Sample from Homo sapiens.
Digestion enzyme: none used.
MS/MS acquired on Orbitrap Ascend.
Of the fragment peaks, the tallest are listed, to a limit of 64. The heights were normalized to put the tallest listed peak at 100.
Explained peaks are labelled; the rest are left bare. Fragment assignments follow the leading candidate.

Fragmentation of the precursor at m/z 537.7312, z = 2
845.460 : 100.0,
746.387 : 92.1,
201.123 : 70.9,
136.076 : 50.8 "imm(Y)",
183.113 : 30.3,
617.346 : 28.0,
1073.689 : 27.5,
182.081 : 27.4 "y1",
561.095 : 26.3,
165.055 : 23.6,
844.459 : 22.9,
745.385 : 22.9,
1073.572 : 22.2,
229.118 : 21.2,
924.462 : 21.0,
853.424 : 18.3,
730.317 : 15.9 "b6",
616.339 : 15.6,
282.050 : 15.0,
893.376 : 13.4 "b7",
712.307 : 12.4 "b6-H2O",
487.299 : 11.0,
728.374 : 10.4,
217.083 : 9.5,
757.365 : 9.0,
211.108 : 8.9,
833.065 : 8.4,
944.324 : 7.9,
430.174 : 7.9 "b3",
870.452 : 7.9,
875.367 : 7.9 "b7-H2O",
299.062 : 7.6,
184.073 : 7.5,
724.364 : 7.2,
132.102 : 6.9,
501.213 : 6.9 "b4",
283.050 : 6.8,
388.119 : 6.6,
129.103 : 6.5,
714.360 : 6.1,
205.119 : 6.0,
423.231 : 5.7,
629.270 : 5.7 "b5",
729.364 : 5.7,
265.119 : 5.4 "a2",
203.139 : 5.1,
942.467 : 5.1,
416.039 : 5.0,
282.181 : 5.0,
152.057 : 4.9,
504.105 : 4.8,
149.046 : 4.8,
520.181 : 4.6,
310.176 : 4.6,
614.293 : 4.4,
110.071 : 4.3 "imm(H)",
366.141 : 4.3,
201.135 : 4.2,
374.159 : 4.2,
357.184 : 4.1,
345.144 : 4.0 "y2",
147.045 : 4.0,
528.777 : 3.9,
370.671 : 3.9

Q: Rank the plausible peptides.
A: YEHAQTYY (confidence 0.99)

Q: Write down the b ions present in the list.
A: b3, b4, b5, b6 and b7.